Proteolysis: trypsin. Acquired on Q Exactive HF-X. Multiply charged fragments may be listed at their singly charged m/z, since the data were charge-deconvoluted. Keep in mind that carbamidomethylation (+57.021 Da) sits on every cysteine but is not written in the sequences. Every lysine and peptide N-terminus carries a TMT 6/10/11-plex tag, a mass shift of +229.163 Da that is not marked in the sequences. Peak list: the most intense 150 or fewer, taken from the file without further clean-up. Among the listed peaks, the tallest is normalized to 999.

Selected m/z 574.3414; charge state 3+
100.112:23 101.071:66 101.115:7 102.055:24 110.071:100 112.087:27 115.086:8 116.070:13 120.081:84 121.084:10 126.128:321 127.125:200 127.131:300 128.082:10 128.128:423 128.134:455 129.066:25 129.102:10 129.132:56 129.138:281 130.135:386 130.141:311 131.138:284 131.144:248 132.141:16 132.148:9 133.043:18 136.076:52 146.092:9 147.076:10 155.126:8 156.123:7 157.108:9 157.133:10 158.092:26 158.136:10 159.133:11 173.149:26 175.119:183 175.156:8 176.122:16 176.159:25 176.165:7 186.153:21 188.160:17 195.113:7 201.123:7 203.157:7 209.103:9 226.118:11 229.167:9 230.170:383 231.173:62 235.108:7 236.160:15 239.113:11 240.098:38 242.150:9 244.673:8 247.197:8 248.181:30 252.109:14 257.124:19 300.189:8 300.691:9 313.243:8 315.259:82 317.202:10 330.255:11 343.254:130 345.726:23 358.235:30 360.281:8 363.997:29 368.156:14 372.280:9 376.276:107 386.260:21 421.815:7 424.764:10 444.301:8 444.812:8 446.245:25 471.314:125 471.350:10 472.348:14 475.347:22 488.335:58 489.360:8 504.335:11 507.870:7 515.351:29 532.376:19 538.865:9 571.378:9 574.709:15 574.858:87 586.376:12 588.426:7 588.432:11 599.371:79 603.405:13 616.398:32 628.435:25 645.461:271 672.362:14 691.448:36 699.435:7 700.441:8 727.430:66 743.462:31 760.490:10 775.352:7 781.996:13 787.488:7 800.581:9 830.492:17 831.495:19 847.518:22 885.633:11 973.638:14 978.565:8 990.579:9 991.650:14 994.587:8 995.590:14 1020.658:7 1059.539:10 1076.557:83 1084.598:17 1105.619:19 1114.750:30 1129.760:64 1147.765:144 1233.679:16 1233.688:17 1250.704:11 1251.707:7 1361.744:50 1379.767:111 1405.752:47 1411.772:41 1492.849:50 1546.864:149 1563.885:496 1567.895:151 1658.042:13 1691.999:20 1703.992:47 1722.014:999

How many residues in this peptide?
Number of residues: 10.

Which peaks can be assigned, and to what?
y(1) (175.119), y(2) (532.376), y(3) (645.461), y(4) (760.490), y(5) (847.518), y(6) (994.587), y(8) (1250.704), b(1) (343.254), b(2) (471.314), b(3) (599.371), b(4) (727.430), b(7) (1076.557), y(1)-H2O (157.108), y(1)-NH3 (158.092), y(2)-NH3 (515.351), y(3)-NH3 (628.435), y(4)-NH3 (743.462), y(5)-NH3 (830.492), y(7)-NH3 (1105.619), y(8)-NH3 (1233.679), y(9)-NH3 (1361.744), b(7)-NH3 (1059.539), a(1) (315.259), a(3) (571.378), a(4) (699.435), int. DLK (586.376), imm Q (101.071), imm R-NH3 (112.087), imm F (120.081), cleaved tag (230.170), reporter (126.128), reporter (127.125), reporter (127.131), reporter (128.128), reporter (128.134), reporter (129.132), reporter (129.138), reporter (130.135), reporter (130.141), reporter (131.138), reporter (131.144), imm F M+1 (121.084), reporter M+1 (132.141), reporter M+1 (132.148), y(1) M+1 (176.122), cleaved tag M+1 (231.173), y(8) M+1 (1251.707)

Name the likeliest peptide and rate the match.
#1 IQQQFSDLKR, 99%

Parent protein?
Pre-mRNA-processing factor 6 (PRPF6, O94906), residues 138 to 147.

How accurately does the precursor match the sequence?
From the calculated m/z, 574.3419, an error of -0.8 ppm follows.

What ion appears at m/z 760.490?
mz=760.490; ion=y(4); description=the last 4 residues (DLKR), charge 1+